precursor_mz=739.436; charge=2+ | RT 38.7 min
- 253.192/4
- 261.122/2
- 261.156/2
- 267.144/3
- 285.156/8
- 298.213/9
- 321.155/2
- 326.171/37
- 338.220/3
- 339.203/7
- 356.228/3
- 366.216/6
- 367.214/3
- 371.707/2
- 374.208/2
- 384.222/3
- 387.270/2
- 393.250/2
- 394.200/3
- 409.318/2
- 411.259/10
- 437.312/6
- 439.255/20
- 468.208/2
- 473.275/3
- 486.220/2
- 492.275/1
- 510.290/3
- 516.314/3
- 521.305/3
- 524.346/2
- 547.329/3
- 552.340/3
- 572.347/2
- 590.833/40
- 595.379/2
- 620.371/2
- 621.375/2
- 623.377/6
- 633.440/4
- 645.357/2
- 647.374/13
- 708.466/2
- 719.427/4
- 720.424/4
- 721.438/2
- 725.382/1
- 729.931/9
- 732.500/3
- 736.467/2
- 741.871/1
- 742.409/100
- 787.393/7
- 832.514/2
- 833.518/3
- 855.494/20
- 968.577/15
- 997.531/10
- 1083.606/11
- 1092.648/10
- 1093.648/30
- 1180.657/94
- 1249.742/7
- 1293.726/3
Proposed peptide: ALLPDLLPEELVR
Confidence in the match: 99%
Modified residues: none
Elemental formula: C68H116N16O20
Share of listed intensity explained: 67%
Protein: FHA domain protein (MXAN_1361, Q1DCK5)
Position in protein: 395-407
Organism: Myxococcus xanthus
Fragment annotation:
b3 298.213
int(LPD) 326.171
y6²⁺ 371.707
y3 387.270
int(LLPD) 439.255
b5 510.290
y4 516.314
y10²⁺ 590.833
a6 595.379
b6 623.377
y5 645.357
y11²⁺ 647.374
a7 708.466
y6-NH3 725.382
b7 736.467
y6 742.409
b8 833.518
y7 855.494
y8 968.577
y9 1083.606
y10 1180.657
Another precursor seems to contribute: QVGVPYIVVFLNK (2+), giving y2 261.156, b3 285.156, b4 384.222, y4 521.305, y9 1092.648

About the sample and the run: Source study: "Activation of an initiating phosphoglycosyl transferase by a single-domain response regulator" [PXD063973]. The sample analysed here came from Myxococcus xanthus DK 1622. The sample: strain: DK1622 background; material: cells. The proteins had been digested by trypsin. The measurements used Orbitrap Exploris 480 as the mass spectrometer and HCD for fragmentation.